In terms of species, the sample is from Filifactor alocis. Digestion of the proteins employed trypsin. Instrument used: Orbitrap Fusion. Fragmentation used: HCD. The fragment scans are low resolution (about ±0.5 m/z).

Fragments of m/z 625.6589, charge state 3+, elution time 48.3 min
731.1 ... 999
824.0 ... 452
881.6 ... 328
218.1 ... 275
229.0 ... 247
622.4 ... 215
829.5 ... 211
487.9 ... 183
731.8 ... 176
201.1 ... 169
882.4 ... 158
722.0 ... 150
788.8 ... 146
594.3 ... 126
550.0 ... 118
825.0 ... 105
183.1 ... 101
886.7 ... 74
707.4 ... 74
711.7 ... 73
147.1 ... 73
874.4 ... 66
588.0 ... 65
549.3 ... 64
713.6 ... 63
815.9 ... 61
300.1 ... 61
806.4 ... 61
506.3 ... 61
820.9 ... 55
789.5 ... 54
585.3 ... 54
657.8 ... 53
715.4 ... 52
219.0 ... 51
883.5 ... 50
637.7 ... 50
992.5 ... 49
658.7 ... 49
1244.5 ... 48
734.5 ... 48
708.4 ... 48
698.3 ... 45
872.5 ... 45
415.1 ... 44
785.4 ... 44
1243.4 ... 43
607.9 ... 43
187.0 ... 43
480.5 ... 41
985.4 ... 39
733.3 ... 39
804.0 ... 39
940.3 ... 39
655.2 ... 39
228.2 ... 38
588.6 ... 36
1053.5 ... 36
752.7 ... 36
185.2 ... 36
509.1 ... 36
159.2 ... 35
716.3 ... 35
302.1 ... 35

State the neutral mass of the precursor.
1873.955 Da, from (m/z − 1.00728) × 3.

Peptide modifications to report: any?
No reportable modification.

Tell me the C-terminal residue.
Lysine, i.e. K.

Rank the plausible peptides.
LDADPSRKGEVINFDAK
Est. probability: 0.99

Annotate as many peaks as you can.
731.1 -> y13++; 824.0 -> y15++; 881.6 -> y16++; 218.1 -> y2; 229.0 -> b2; 829.5 -> b15++; 487.9 -> y13+++ or y9-H2O++; 201.1 -> a2 or y2-NH3; 722.0 -> y13-H2O++; 788.8 -> y14++; 594.3 -> y5; 550.0 -> y15+++; 707.4 -> y6; 147.1 -> y1; 300.1 -> b3; 806.4 -> y7; 992.5 -> y9; 698.3 -> b13++; 415.1 -> b4

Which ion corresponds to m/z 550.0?
What appears at m/z 550.0 is y15+++, namely the last 15 residues (ADPSRKGEVINFDAK), charge 3+.

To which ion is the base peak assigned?
m/z 731.1 is identified as y13++, representing the last 13 residues (PSRKGEVINFDAK), charge 2+.

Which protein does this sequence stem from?
Electron transfer flavoprotein FAD-binding domain protein (etfA, D6GPW9), residues 162 to 178.